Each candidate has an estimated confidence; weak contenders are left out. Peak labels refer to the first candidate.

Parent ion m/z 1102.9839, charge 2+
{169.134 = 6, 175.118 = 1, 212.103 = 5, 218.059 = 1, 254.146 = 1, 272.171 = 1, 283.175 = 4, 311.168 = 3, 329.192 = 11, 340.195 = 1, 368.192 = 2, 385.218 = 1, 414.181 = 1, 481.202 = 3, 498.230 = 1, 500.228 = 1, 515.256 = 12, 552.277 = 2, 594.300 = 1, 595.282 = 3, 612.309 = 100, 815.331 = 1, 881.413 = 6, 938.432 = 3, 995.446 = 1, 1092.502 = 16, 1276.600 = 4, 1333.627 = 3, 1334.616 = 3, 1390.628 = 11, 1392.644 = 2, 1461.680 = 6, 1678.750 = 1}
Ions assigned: [(175.118, "y1 +R"), (272.171, "y2 +P"), (329.192, "y3 +G"), (515.256, "y5 +GE"), (612.309, "y6 +P"), (881.413, "y9 +PGD"), (938.432, "y10 +G"), (995.446, "y11 +G"), (1092.502, "y12 +P"), (1276.600, "y14 +PS"), (1333.627, "y15 +G"), (1390.628, "y16 +G"), (1461.680, "y17 +A"), (212.103, "b3 +GGP"), (311.168, "b4 +V"), (368.192, "b5 +G"), (815.331, "b9"), (498.230, "y5-NH3"), (594.300, "y6-H2O"), (595.282, "y6-NH3"), (283.175, "a4"), (340.195, "a5"), (218.059, "int GC[+57.0215]"), (414.181, "int PVGC[+57.0215]"), (481.202, "int PGGPGD")]
Suggested sequence: GGPVGC[+57.0215]SEAGGPSPGGPGDPGEGPR
Confidence in the match: 99%
Runners-up: none
Calculated mass: 2203.9553 Da
Intensity explained: 92%
Order not shown by the fragments: G1-P3, C6-E8, P12-S13, P17-D19, G21-E22

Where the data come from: Sample details: material: cells. Proteins were proteolysed with trypsin. Measurements were performed with Orbitrap Fusion Lumos as the instrument.